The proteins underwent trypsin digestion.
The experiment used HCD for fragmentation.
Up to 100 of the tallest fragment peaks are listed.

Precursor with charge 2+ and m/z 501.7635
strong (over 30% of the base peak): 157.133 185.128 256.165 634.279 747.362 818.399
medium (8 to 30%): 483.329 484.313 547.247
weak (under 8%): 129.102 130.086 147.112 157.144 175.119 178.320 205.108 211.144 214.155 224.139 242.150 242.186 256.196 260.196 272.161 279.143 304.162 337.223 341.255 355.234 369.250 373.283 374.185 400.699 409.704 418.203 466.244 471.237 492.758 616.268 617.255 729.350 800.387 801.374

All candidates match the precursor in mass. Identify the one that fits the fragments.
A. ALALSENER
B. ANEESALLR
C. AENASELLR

A, ALALSENER.

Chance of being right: 0.99
Peak labels: 175.119 is y1, 304.162 is y2, 418.203 is y3, 547.247 is y4, 634.279 is y5, 747.362 is y6, 374.185 is y6(2+), 818.399 is y7, 409.704 is y7(2+), 466.244 is y8(2+), 185.128 is b2, 256.165 is b3, 369.250 is b4, 616.268 is y5-18, 617.255 is y5-17, 729.350 is y6-18, 800.387 is y7-18, 801.374 is y7-17, 400.699 is y7-18(2+), 157.133 is a2, 341.255 is a4, 492.758 is parent-18(2+), 272.161 is internal-ALS